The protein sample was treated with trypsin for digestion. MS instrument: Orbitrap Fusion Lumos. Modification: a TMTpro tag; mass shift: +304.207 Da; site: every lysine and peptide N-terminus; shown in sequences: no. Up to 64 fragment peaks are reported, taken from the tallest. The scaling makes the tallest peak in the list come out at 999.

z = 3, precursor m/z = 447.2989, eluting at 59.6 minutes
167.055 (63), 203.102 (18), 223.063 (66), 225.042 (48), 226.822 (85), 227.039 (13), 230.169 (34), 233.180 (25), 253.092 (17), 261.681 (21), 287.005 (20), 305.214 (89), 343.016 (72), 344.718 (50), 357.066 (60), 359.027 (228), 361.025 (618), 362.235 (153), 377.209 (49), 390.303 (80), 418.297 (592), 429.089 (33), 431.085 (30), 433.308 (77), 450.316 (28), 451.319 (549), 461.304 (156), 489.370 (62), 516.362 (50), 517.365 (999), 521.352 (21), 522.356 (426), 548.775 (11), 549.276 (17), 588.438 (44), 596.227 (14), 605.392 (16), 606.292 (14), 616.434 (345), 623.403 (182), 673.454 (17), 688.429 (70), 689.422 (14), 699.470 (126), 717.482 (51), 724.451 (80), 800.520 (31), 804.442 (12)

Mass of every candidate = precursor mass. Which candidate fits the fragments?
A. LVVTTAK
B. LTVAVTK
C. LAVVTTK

Answer: A
Matches (b and y ions) = 9 for A, 2 for B and 2 for C.

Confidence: confident
Matched peaks:
451.319	y1
522.356	y2
261.681	y2²⁺
623.403	y3
724.451	y4
418.297	b1
517.365	b2
616.434	b3
717.482	b4
433.308	y1-H2O
605.392	y3-H2O
699.470	b4-H2O
800.520	b5-H2O
390.303	a1
489.370	a2
588.438	a3
203.102	TT internal
305.214	whole tag